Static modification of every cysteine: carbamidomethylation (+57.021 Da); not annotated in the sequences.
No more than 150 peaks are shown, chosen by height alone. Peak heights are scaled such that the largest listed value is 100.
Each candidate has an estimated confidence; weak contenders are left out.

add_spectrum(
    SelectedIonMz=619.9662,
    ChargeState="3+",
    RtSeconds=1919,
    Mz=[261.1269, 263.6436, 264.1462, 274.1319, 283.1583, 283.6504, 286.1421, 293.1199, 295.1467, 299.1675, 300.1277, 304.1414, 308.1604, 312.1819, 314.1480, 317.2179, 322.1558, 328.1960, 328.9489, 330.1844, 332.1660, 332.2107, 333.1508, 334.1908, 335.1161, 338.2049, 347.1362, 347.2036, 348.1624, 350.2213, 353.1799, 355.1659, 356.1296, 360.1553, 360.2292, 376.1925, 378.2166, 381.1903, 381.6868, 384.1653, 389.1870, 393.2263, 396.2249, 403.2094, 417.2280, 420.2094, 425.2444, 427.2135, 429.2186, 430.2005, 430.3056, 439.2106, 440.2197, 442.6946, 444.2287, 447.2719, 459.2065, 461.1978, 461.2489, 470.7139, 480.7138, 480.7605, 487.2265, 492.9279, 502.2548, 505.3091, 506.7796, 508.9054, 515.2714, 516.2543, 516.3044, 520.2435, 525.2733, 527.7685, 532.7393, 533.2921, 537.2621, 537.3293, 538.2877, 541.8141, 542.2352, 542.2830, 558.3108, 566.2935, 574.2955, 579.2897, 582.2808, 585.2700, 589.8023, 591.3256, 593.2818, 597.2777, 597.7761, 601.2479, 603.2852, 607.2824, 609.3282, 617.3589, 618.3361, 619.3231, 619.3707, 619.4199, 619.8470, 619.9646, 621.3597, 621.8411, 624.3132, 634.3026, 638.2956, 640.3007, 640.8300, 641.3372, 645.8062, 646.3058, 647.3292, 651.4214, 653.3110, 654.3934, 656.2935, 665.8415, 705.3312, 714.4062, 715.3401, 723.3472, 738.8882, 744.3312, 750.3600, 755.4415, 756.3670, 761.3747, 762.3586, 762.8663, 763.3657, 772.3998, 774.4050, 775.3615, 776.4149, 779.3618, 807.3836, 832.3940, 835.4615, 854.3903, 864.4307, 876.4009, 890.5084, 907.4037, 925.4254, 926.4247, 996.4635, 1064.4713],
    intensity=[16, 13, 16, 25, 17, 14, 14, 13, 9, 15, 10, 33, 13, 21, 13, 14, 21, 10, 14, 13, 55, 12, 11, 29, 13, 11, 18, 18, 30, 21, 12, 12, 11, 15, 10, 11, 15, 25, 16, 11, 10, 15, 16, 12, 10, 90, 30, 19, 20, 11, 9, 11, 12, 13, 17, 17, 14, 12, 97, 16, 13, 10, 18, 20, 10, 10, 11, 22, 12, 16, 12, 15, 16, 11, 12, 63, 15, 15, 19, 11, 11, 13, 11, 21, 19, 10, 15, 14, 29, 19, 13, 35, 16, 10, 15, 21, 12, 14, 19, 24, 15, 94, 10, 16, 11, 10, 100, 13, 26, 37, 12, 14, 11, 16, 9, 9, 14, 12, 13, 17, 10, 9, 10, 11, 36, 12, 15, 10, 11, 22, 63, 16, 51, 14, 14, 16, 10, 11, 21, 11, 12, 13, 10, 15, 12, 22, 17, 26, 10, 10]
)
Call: MLSPHVLGM[Oxidation]DHYNTAR [0.95]
Modified residues: oxidation on M9
Elemental formula: C79H124N24O24S2
Theoretical neutral mass: 1856.8662 Da
Precursor error: +5.7 ppm
Cleavages seen: 10 of 15
Precursor neutral mass: 1856.877 Da
Annotated peaks:
332.1660: b(3)
334.1908: internal-PHV
347.2036: y(3)
350.2213: internal-HVL
381.1903: y(6)++
429.2186: b(4)
447.2719: internal-PHVL
461.2489: y(4)
597.2777: y(10)++
597.7761: y(10)++ isotope
607.2824: y(5)-NH3
619.9646: p+++
624.3132: y(5)
638.2956: y(11)-NH3++
715.3401: y(12)++
761.3747: y(6)
807.3836: y(14)++
835.4615: b(8)
876.4009: y(7)

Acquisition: The sample was obtained from Hordeum vulgare. Formaldehyde-fixed flow-sorted chromosomes were decrosslinked by heat, DNA digested by nuclease, proteins digested with trypsin in-gel or in-solution, peptides fractionated by SCX or reversed-phase microgradient, then nanoLC-MS/MS on a maXis UHR-Q-TOF, top-5 data-dependent CID. Experimental condition: strain: Morex. Cleavage enzyme: trypsin. Run on maXis.